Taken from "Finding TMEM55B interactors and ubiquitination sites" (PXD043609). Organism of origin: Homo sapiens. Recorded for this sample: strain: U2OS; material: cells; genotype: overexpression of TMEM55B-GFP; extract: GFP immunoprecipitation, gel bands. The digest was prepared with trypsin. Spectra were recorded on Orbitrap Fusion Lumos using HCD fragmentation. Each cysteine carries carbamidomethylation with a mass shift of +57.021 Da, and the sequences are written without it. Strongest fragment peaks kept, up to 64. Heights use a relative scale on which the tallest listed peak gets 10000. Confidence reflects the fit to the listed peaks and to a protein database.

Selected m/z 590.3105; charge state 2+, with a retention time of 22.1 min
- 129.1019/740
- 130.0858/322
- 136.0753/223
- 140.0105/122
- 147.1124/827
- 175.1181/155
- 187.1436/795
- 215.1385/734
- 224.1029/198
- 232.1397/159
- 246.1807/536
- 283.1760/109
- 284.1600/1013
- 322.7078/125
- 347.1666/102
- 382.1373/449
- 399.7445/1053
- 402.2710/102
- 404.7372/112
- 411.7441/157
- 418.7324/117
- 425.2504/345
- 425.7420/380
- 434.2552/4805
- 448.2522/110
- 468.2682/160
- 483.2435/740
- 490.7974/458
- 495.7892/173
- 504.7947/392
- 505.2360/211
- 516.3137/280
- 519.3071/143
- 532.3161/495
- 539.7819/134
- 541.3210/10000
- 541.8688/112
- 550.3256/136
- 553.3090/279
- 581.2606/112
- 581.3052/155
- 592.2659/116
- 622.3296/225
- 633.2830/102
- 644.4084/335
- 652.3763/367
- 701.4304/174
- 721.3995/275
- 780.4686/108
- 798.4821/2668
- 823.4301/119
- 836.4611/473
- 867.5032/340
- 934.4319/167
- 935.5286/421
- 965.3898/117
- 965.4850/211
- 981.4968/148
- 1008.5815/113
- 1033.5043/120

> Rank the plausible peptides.
TLS[Phospho]PGKNGVVK 0.99

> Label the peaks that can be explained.
129.1019 = y1-H2O, 130.0858 = y1-NH3, 147.1124 = y1, 187.1436 = a2, 215.1385 = b2, 246.1807 = y2, 283.1760 = int PGK, 284.1600 = b3-H3PO4, 322.7078 = y6++, 382.1373 = b3, 399.7445 = y8++, 402.2710 = y4, 418.7324 = b9-H3PO4++, 434.2552 = y9-H3PO4++, 468.2682 = b10-H3PO4++, 483.2435 = y9++, 490.7974 = y10-H3PO4++, 516.3137 = y5, 539.7819 = y10++, 541.3210 = precursor-H3PO4++, 553.3090 = int PGKNGV, 581.3052 = precursor-H2O++, 644.4084 = y6, 701.4304 = y7, 798.4821 = y8, 836.4611 = b9-H3PO4, 867.5032 = y9-H3PO4, 934.4319 = b9, 935.5286 = b10-H3PO4, 965.4850 = y9, 1033.5043 = b10